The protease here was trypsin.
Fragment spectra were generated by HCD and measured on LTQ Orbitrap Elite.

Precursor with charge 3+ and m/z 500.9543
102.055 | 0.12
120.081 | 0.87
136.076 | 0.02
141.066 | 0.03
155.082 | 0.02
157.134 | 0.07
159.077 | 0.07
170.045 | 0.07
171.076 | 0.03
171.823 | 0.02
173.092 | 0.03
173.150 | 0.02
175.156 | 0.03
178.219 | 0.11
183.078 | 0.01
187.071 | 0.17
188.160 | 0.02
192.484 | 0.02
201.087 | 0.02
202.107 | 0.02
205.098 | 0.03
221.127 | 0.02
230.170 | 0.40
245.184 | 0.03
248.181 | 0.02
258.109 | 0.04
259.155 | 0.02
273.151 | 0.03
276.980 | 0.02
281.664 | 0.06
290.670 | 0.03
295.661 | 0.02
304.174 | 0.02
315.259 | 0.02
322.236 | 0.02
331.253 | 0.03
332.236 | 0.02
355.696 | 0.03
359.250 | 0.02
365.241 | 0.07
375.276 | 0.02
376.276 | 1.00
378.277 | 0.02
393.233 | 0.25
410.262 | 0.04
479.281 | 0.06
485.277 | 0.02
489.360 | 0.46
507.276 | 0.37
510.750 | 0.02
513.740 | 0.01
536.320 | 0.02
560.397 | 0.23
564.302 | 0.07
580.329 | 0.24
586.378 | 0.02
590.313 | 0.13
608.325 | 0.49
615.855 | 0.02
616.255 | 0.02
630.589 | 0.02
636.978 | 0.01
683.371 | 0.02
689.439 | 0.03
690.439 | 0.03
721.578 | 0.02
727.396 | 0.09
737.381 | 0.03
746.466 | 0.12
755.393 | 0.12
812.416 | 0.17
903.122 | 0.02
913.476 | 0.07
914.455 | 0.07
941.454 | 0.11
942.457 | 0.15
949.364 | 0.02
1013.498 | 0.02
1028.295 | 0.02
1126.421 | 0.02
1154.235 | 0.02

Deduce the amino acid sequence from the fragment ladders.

In neutral form, the 3+ precursor at m/z 500.9543 has a mass of 1499.841 Da.

Reading from the C-terminal end, the y series starts at water plus a proton (19.018):
y1 376.276: +357.258 = K(+229.16)
y2 489.360: +113.084 = L/I
y3 560.397: +71.037 = A
y4 689.439: +129.042 = E
y5 746.466: +57.027 = G
From: last y ion; to: whole peptide (MH+); difference: 754.38 = residues left unassigned

b ladder from the N-terminus, baseline proton = 1.007:
b1 393.233: +392.226 = Y with the terminal +229.16
b2 507.276: +114.043 = N
b3 608.325: +101.049 = T
b4 755.393: +147.068 = F
b5 812.416: +57.023 = G
b6 941.454: +129.038 = E
Difference between MH+ less water and the last b ion: 541.38 = residues left unassigned

We match the spectrum to [+229.1629]-YNTFGEALK[+229.1629], calculated mass 1499.839 Da. The ladders do not distinguish L from I.

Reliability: 99%
Marked peaks: 102.055 [imm E], 120.081 [imm F], 136.076 [imm Y], 159.077 [int GE-CO], 173.092 [int EA-CO], 183.078 [int EA-H2O], 187.071 [int GE], 201.087 [int EA], 205.098 [int FG], 230.170 [cleaved tag], 245.184 [y2²⁺], 258.109 [int GEA], 359.250 [y1-NH3], 365.241 [a1], 376.276 [y1], 393.233 [b1], 479.281 [a2], 489.360 [y2], 507.276 [b2], 560.397 [y3], 580.329 [a3], 590.313 [b3-H2O], 608.325 [b3], 689.439 [y4], 727.396 [a4], 737.381 [b4-H2O], 746.466 [y5], 755.393 [b4], 812.416 [b5], 941.454 [b6]